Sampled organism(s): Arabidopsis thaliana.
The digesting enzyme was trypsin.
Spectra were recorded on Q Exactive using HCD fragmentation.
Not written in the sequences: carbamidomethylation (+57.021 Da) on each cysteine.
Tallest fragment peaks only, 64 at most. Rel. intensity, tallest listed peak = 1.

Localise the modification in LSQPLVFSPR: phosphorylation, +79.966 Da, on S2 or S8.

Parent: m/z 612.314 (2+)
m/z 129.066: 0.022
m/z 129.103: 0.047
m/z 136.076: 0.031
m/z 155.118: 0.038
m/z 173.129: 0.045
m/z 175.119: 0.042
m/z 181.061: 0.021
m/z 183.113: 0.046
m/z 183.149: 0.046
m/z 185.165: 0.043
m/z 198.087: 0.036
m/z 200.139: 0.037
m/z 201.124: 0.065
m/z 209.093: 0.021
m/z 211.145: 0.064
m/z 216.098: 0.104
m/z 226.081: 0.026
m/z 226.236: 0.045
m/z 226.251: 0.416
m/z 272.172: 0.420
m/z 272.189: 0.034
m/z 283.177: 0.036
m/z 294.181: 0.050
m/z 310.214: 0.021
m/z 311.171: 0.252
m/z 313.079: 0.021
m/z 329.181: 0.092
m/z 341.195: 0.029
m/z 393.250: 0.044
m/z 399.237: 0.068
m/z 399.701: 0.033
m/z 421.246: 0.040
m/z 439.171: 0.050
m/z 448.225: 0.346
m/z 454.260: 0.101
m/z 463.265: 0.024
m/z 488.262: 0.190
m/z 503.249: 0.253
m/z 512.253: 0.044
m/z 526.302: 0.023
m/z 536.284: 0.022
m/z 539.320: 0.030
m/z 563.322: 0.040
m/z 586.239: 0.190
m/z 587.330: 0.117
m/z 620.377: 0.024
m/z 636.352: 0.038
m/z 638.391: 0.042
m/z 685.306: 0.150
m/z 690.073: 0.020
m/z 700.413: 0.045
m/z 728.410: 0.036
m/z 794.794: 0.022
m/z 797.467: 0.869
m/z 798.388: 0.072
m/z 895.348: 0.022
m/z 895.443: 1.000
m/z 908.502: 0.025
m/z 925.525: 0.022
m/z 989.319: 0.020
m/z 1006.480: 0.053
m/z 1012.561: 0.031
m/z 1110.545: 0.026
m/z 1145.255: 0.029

Checked against y7++ at 448.225, y4 at 586.239 and y7 at 895.443: S8 fits, no fit for S2. S8 bears the modification, and the peptide is LSQPLVFS[+79.9663]PR.

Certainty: near certain, 99%
Peak labels:
mz,ion
175.119,y1
272.172,y2
439.171,y3
586.239,y4
685.306,y5
798.388,y6
399.701,y6++
895.443,y7
448.225,y7++
512.253,y8++
1110.545,y9
201.124,b2
329.181,b3
539.320,b5
638.391,b6
341.195,y3-H3PO4
488.262,y4-H3PO4
587.330,y5-H3PO4
700.413,y6-H3PO4
797.467,y7-H3PO4
399.237,y7-H3PO4++
925.525,y8-H3PO4
1006.480,y8-NH3
463.265,y8-H3PO4++
503.249,y8-H2O++
1012.561,y9-H3PO4
183.113,b2-H2O
311.171,b3-H2O
620.377,b6-H2O
173.129,a2
563.322,p-H3PO4++
183.149,int(PL-CO)
198.087,int(SQ-H2O)
211.145,int(PL)
216.098,int(SQ)
310.214,int(PLV)